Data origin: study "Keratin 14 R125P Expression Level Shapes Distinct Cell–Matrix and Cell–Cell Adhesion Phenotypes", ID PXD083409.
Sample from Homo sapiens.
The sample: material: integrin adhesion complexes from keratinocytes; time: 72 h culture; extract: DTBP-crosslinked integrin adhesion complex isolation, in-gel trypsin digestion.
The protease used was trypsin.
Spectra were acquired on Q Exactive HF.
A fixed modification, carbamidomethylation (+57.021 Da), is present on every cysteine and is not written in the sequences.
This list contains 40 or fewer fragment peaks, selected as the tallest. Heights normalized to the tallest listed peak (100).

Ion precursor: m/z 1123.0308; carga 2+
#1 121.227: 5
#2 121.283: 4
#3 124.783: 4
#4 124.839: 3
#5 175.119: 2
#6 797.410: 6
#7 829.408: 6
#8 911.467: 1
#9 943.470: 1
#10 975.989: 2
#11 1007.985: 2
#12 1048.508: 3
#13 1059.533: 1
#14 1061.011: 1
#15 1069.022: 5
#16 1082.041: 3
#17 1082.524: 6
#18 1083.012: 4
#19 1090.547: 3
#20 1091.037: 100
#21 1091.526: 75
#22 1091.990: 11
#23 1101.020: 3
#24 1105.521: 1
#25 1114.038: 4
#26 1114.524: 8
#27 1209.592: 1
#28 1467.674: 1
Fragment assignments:
175.119  y1 +R
829.408  y14(2+)
943.470  y16(2+) +LN(+0.98)
1007.985  y17(2+) +E
1467.674  b13
1209.592  y11-CH4SO
797.410  y14-CH4SO(2+)
911.467  y16-CH4SO(2+)
975.989  y17-CH4SO(2+)
1091.037  prec-CH4SO(2+)
1114.524  prec-NH3(2+)
Interpretation: TEELN(+0.98)REVAGHTEQLQM(+15.99)SR
Reliability: fairly high, 85%
Could also be: other - very low, 15%
Elemental formula: C90H149N29O36S | Calculated monoisotopic mass: 2244.0441 Da | Error: +1.3 ppm | Bond coverage: 5 of 18 | Measured neutral mass: 2244.047 Da | Order not fixed by the main ion series: T1-E2, L4-N5, R6-E13, Q14-S18